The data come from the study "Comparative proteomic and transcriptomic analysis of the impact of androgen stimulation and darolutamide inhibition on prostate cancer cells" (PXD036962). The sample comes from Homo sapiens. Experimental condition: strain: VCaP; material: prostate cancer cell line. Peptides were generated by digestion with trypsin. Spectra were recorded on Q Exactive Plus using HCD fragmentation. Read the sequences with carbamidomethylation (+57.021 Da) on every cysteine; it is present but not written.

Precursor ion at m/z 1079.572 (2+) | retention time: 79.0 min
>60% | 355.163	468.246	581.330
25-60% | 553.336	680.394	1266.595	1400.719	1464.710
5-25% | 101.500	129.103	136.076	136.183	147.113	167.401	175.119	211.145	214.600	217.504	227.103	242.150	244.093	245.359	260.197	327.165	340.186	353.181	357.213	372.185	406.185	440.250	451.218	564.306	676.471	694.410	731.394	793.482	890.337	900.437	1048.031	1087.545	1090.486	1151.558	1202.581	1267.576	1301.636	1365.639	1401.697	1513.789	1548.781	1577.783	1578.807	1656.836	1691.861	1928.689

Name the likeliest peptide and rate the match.
- IPEQIIVVDSSM[Oxidation]VENEVIK - 99%

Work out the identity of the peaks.
129.103 -> y1-H2O; 147.113 -> y1; 211.145 -> b2; 227.103 -> internal PE; 242.150 -> internal QI; 244.093 -> internal EN; 260.197 -> y2; 340.186 -> b3; 355.163 -> internal PEQ; 440.250 -> a4; 451.218 -> b4-NH3; 468.246 -> b4; 553.336 -> a5; 564.306 -> b5-NH3; 581.330 -> b5; 680.394 -> internal PEQIIV; 694.410 -> b6; 731.394 -> y6; 793.482 -> b7; 1151.558 -> y10; 1266.595 -> y11; 1365.639 -> y12; 1400.719 -> y13-CH4SO; 1464.710 -> y13; 1577.783 -> y14

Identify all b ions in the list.
b2, b3, b4, b5, b6 and b7.

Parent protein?
General transcription factor 3C polypeptide 1 (GTF3C1, Q12789), residues 1586 to 1604.

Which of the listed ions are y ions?
y1, y2, y6, y10, y11, y12, y13 and y14.

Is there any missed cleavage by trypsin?
No missed cleavages.